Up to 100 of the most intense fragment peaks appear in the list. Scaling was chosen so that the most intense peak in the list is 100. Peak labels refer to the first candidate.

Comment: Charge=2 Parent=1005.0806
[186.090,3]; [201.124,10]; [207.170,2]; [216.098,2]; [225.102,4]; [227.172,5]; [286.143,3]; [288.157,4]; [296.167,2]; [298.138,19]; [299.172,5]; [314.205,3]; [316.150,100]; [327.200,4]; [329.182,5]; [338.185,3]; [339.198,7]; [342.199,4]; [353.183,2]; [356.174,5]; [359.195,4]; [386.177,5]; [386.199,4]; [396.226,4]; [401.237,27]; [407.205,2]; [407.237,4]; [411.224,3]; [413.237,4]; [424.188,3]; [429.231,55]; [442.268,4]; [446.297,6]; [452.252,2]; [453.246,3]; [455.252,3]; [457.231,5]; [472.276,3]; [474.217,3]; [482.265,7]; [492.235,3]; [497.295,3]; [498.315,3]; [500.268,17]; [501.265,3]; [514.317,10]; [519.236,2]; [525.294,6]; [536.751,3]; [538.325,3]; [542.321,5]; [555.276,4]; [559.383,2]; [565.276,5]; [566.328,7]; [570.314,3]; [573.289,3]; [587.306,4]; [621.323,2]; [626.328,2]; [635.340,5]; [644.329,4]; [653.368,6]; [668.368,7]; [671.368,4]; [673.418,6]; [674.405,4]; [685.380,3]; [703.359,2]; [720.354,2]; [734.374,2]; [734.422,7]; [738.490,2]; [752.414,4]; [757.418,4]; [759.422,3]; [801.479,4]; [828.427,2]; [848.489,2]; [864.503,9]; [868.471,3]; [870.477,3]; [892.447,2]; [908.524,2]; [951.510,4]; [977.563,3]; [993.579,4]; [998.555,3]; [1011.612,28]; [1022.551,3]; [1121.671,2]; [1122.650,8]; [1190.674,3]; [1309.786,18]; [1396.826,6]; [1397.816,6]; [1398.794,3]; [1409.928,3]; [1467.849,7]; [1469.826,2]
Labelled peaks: 201.124 is b2, 216.098 is ASG internal, 288.157 is a3, 298.138 is b3-H2O, 299.172 is GIQ internal, 316.150 is b3, 329.182 is IASG internal, 396.226 is GIQP internal, 401.237 is a4, 411.224 is b4-H2O, 413.237 is DLIA internal, 429.231 is b4, 446.297 is y4, 453.246 is PLQN internal, 542.321 is b5, 559.383 is y5, 566.328 is PLQNL internal, 673.418 is y6, 734.422 is y14++, 757.418 is b8, 801.479 is y7, 870.477 is b9, 998.555 is b10, 1011.612 is y9, 1121.671 is y10-H2O, 1122.650 is y10-NH3, 1190.674 is b12-H2O, 1309.786 is y12, 1396.826 is y13, 1467.849 is y14
Proposed peptides:
1. ISDLIASGIQPLQNLSVLK	near certain
Modified residues: none
Molecular formula: C90H157N23O28
Calculated mass: 2008.1568 Da
Precursor mass error: -5.1 ppm
Bonds covered: 13 of 18
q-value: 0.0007
Organism: Rattus norvegicus
Termini: one end was not made by the enzyme
Residues whose order the peaks leave open: I1-S2, P11-L12, S16-K19

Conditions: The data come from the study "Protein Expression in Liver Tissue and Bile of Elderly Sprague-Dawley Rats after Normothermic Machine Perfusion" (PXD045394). Species sampled: Rattus norvegicus. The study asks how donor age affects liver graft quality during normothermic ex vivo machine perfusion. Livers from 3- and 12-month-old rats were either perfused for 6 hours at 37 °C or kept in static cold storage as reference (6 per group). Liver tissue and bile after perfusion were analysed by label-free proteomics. Sample conditions: strain: Sprague-Dawley; material: liver tissue. The proteins underwent trypsin digestion. Tandem mass spectra were obtained on impact II.